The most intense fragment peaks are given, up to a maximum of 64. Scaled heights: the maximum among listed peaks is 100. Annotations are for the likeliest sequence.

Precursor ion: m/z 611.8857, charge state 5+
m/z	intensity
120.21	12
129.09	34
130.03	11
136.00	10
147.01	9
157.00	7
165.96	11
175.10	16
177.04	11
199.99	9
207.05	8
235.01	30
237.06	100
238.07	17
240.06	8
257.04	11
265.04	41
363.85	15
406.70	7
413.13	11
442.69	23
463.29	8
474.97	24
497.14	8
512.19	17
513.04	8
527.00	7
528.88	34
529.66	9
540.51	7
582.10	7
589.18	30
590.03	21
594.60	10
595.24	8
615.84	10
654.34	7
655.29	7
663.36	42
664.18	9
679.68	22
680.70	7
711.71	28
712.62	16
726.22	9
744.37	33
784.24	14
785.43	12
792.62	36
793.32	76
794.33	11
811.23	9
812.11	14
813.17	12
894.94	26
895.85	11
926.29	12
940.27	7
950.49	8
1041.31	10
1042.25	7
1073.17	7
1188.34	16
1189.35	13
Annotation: 175.10: y1 | 413.13: y3 | 207.05: y3++ | 512.19: y4 | 811.23: y7 | 926.29: y8 | 679.68: y11++ | 744.37: y12++ | 793.32: y13++ | 528.88: y13+++ | 894.94: y15++ | 812.11: b7 | 940.27: b8 | 129.09: a2 | 120.21: immonium F | 513.04: y4 iso1
Candidate peptides:
1) GVM(ox)EHLEQQAQGFPEEFRDSPDVTHR (almost certain)
Modified residues: oxidation on M3
Elemental formula: C130H195N39O45S
Matched intensity: 31%
Bond coverage: 11 of 25
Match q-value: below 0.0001
Source protein: Spectrin beta chain, erythrocytic (SPTB, P11277)
Protein positions: 797-822

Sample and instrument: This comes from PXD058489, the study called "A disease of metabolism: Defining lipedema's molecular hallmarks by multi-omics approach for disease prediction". Sample source (organism): Homo sapiens. Proteins were digested with trypsin. Instrument: Orbitrap Fusion Lumos. Expect fragment mass errors of up to 0.5 m/z.